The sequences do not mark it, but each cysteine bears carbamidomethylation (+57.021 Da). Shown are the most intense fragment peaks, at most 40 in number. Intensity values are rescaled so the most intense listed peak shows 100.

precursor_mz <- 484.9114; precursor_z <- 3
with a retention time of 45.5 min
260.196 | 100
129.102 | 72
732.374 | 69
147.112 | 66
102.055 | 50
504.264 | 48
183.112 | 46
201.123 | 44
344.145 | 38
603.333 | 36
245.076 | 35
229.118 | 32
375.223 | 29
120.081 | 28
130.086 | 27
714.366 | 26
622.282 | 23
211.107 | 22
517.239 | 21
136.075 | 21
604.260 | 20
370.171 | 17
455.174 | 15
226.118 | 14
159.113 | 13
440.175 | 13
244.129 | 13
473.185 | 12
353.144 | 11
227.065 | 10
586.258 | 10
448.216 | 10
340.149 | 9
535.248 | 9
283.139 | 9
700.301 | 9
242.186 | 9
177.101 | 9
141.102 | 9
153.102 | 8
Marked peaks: 147.11 [y1 +K], 260.20 [y2 +L], 375.22 [y3 +D], 504.26 [y4 +E], 603.33 [y5 +V], 732.37 [y6 +E], 244.13 [b2 +DK], 448.22 [b4 +GF], 535.25 [b5 +S], 622.28 [b6 +S], 129.10 [y1-H2O], 130.09 [y1-NH3], 242.19 [y2-H2O], 714.37 [y6-H2O], 226.12 [b2-H2O], 283.14 [b3-H2O], 517.24 [b5-H2O], 201.12 [internal VE-CO], 211.11 [internal VE-H2O], 227.07 [internal ED-H2O], 229.12 [internal VE], 245.08 [internal ED], 344.15 [internal VED], 473.19 [internal EVED], 102.06 [immonium E], 120.08 [immonium F]
Top candidate: DKGFSSVEVEDLK, probability 0.99
Formula: C63H101N15O24; Precursor mass error: -1.4 ppm; Share of listed intensity explained: 80%; Bonds covered: 10 of 12; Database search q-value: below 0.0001; Protein: Uncharacterized protein (HMPREF9195_01967, A0AA87TEH4); Residues: 84-96; Precursor neutral mass: 1451.712 Da; Order not fixed by the main ion series: D1-K2, G3-F4

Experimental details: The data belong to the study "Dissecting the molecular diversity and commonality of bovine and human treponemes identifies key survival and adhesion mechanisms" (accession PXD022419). Sample details: material: cell pellet. Enzyme: trypsin. Run on Q Exactive.